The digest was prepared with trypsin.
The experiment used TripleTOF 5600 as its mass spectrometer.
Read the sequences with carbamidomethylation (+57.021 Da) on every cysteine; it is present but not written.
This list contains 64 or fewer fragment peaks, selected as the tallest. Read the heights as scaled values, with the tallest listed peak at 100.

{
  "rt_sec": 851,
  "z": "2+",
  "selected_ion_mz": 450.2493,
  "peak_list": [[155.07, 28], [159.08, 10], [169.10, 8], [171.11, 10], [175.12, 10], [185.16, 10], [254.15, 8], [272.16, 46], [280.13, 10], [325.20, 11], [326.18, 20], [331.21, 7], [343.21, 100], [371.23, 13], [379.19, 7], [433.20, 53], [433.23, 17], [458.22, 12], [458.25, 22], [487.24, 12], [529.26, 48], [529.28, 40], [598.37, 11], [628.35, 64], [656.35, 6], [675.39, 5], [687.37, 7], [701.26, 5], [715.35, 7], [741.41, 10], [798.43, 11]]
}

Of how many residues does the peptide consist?
Its length is 9 residues.

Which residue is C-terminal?
R, that is, arginine.

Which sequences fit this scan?
1) TGLVADPAR, 99%

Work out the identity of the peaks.
y1 175.12, y3 343.21, y6 628.35, y7 741.41, y8 798.43, b2 159.08, b3 272.16, b4 371.23, y3-NH3 326.18, b3-H2O 254.15, PA internal 169.10

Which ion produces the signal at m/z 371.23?
m/z 371.23 represents b4, namely the first 4 residues (TGLV), charge 1+.

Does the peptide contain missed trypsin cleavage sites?
Zero.